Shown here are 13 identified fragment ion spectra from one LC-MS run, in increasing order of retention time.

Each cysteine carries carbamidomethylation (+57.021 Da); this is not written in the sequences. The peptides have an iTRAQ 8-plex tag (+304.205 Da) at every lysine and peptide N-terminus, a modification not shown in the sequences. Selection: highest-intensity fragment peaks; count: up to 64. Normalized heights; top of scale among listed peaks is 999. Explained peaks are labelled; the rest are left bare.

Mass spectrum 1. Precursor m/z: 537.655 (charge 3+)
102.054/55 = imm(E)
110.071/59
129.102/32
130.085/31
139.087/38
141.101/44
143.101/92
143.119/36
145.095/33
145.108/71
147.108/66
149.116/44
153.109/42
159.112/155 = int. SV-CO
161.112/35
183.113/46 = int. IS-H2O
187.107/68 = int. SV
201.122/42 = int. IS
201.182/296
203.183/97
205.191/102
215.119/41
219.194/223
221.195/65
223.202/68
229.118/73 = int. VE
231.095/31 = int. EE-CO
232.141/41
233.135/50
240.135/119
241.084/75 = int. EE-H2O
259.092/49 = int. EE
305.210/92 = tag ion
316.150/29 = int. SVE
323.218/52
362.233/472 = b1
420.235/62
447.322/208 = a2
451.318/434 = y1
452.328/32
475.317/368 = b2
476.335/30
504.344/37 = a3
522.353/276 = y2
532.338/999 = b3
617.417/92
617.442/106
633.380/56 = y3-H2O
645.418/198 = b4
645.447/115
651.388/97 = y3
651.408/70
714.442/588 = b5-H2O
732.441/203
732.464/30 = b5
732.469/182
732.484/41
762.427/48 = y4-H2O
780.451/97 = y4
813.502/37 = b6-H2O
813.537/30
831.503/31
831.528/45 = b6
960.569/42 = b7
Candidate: GLGISVEEAK
Confidence in the match: confident, 99%
Calculated mass: 1609.9500 Da

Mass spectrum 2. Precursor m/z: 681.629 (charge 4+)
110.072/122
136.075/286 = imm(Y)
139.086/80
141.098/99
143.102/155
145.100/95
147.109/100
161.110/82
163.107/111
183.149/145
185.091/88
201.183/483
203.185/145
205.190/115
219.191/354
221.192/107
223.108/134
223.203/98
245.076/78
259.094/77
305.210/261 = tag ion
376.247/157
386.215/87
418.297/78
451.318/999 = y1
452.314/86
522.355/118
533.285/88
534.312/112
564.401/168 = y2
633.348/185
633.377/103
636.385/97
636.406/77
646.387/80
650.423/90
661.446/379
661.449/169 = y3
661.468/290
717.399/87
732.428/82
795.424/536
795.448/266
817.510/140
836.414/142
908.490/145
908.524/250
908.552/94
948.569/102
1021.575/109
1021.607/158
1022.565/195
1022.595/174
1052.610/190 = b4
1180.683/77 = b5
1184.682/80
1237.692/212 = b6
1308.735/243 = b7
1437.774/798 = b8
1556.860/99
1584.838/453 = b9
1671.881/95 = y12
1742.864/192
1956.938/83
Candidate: KAEDQGAEFISYDPIK
Confidence in the match: fairly confident, 90%
Also possible: AKEDQGAEFISYDPIK - doubtful, 5%
Two adjacent residues could be the other way round.
Calculated mass: 2722.4946 Da

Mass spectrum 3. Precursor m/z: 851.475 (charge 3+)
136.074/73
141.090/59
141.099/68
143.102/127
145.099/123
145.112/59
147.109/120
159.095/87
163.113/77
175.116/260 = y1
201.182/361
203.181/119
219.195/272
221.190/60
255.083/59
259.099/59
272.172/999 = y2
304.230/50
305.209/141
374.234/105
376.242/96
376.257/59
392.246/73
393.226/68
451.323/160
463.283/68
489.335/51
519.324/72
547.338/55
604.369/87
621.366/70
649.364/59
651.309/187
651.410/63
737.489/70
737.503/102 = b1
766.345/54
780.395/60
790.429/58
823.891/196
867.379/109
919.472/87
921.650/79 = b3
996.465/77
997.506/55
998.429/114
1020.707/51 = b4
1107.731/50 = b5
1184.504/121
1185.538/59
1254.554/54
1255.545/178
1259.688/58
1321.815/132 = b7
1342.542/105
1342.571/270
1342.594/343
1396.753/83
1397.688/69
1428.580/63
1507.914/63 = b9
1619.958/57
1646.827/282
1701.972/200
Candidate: KLAVSVDEGISEESIDPR
Confidence in the match: fairly confident, 90%
Calculated mass: 2551.3955 Da

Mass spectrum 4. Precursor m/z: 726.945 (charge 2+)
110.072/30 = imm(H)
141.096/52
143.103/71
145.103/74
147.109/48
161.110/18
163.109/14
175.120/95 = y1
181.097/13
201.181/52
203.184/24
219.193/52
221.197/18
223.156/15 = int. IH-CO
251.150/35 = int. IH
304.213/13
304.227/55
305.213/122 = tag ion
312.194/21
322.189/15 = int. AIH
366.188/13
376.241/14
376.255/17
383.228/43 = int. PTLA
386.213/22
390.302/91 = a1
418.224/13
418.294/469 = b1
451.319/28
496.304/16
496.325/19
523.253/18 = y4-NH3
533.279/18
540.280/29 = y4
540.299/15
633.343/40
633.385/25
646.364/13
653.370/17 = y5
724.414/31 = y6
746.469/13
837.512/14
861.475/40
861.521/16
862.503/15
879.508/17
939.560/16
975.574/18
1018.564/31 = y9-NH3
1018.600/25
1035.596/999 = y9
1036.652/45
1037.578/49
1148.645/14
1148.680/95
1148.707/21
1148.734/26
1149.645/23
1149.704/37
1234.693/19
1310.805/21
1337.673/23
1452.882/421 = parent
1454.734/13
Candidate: IPTLAIHLDR
Confidence in the match: confident, 98%
Calculated mass: 1451.8767 Da

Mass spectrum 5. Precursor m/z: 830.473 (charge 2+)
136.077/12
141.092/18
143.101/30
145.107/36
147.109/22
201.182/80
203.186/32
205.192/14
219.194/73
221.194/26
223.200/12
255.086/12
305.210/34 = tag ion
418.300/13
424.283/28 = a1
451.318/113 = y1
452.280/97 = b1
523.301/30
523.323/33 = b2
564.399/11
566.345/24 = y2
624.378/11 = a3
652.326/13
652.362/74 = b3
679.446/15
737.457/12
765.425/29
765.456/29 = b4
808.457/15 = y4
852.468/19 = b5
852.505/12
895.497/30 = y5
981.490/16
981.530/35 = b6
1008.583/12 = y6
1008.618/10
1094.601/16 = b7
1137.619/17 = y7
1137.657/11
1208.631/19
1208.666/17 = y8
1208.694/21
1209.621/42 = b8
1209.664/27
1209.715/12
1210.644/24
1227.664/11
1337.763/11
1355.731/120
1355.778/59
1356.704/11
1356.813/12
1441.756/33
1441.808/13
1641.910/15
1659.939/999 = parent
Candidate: FAELSEIDK
Confidence in the match: confident, 99%
Calculated mass: 1658.9341 Da

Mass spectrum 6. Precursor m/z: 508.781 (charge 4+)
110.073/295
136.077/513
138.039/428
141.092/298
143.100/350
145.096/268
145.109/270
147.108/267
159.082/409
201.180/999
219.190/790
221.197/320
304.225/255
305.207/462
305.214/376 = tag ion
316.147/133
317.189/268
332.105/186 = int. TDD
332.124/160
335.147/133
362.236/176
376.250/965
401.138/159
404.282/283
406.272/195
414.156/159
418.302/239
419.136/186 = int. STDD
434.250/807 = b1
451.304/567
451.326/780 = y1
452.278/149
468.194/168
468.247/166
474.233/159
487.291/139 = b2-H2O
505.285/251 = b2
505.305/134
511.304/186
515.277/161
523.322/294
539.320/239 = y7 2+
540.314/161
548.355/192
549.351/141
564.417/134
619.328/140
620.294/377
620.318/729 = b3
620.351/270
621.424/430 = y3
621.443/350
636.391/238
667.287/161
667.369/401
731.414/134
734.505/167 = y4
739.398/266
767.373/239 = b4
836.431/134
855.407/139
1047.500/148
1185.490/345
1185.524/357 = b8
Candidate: EADFSTDDIILGK
Confidence in the match: confident, 99%
Calculated mass: 2031.0986 Da

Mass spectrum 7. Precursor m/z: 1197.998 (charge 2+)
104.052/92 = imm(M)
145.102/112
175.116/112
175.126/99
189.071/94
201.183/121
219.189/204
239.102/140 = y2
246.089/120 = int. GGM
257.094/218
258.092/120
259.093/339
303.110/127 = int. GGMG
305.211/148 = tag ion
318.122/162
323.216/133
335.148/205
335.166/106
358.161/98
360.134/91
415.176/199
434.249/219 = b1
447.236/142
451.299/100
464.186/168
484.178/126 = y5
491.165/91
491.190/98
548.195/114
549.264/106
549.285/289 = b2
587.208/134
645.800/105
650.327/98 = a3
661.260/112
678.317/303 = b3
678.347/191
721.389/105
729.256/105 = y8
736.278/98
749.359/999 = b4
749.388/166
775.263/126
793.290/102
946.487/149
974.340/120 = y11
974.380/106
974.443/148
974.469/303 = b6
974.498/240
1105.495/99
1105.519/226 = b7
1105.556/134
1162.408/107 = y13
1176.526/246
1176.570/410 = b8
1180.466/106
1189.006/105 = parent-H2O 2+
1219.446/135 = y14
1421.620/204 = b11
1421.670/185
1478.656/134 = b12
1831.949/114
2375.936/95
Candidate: EDEAPQMAGGMGGMGGMGGMGY
Confidence in the match: confident, 99%
Calculated mass: 2393.9725 Da

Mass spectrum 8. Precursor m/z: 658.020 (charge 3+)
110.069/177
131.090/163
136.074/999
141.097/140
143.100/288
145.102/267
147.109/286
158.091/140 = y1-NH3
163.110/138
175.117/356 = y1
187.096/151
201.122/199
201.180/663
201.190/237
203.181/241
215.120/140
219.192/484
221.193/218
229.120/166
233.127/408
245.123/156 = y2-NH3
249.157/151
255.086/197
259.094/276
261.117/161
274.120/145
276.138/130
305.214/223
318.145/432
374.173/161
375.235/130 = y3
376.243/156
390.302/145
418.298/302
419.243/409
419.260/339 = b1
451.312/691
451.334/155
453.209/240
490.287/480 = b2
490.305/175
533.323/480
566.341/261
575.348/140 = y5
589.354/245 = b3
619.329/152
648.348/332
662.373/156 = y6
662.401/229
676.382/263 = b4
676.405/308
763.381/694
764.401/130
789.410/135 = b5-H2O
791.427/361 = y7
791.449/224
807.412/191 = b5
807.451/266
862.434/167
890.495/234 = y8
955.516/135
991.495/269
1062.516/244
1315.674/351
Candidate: NAVSMFQVESSILSR
Confidence in the match: confident, 99%
Calculated mass: 1971.0402 Da

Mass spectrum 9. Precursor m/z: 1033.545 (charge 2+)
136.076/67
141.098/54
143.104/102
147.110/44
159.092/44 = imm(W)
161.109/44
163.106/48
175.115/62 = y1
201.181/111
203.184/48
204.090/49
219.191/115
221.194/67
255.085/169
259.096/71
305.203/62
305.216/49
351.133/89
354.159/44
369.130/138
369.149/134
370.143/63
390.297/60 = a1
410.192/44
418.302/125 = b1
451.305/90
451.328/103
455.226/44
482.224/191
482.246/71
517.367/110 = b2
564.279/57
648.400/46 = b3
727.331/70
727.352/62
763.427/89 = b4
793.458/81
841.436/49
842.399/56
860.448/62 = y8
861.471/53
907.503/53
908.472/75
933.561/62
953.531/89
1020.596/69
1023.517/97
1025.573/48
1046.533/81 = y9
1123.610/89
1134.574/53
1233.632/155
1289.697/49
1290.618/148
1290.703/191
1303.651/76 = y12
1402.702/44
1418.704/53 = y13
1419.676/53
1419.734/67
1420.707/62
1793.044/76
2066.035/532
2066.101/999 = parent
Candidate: LVMDAVSWPALSESTR
Confidence in the match: fairly confident, 90%
Calculated mass: 2065.0821 Da

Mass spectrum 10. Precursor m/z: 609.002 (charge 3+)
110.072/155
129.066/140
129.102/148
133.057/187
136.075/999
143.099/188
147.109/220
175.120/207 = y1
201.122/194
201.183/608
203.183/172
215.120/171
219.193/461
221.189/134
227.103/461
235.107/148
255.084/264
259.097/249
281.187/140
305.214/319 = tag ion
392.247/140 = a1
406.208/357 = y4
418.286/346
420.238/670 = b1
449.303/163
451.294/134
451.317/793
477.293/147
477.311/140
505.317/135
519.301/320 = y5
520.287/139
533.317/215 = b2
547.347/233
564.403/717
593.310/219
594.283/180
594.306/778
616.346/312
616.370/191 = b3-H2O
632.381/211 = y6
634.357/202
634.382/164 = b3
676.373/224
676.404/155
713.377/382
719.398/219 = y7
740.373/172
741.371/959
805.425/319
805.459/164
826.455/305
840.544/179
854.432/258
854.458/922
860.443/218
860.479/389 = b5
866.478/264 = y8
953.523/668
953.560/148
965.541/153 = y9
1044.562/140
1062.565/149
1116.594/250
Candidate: DLTPEVFSLLSSGR
Confidence in the match: confident, 99%
Calculated mass: 1823.9936 Da

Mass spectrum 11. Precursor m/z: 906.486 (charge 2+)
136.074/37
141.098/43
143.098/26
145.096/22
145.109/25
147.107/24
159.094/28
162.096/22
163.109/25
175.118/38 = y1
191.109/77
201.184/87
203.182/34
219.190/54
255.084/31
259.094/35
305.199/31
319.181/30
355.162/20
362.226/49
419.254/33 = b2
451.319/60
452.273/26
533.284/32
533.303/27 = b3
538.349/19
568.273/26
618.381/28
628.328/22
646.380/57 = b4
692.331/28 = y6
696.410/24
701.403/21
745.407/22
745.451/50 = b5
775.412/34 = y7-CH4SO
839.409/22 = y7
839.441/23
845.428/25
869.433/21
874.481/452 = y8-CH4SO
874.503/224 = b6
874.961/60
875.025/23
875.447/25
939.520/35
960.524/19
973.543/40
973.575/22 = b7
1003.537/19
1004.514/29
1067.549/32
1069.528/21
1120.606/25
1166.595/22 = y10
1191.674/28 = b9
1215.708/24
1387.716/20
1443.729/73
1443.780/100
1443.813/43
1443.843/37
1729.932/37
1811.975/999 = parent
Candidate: GGNLVEVFAELM[Oxidation]GR
Confidence in the match: fairly confident, 90%
Calculated mass: 1810.9554 Da

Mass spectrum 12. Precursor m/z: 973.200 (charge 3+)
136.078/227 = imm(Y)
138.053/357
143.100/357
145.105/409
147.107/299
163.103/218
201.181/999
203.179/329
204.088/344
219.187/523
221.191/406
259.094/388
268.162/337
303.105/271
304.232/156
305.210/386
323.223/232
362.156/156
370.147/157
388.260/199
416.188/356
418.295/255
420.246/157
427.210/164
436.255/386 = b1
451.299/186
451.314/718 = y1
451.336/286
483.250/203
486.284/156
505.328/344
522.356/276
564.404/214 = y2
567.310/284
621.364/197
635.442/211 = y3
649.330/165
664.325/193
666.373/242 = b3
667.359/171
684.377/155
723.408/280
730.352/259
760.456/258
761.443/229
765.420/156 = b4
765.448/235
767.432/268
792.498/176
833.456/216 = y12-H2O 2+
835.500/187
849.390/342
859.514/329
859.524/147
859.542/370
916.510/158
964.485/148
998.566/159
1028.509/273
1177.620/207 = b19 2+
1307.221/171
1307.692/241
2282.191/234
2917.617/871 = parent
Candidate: MMVVLGELGGRDEYSLVEALK
Confidence in the match: fairly confident, 90%
Calculated mass: 2916.5914 Da

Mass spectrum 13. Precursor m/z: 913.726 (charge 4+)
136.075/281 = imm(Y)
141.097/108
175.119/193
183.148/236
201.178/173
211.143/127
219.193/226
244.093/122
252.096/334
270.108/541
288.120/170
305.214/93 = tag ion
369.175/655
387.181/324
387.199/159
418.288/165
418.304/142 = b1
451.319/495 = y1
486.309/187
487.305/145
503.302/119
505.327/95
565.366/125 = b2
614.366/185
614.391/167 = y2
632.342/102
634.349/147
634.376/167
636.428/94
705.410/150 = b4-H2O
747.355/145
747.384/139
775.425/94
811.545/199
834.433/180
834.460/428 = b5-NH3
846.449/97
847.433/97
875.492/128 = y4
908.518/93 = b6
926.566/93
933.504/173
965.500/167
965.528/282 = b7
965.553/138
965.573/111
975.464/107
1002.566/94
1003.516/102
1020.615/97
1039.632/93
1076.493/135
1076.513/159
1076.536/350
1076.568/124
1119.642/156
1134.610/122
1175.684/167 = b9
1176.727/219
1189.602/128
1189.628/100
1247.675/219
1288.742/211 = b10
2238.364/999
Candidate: LFASQGGPIILSQIENEYGYYENFYK
Confidence in the match: fairly confident, 90%
Calculated mass: 3650.8758 Da

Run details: Origin (species): Arachis hypogaea. The sample: run type: fraction series; material: shell; extract: high-pH reversed-phase peptide fraction; itraq channels: mixed treatment conditions. For digestion, trypsin was used. The instrument was TripleTOF 5600.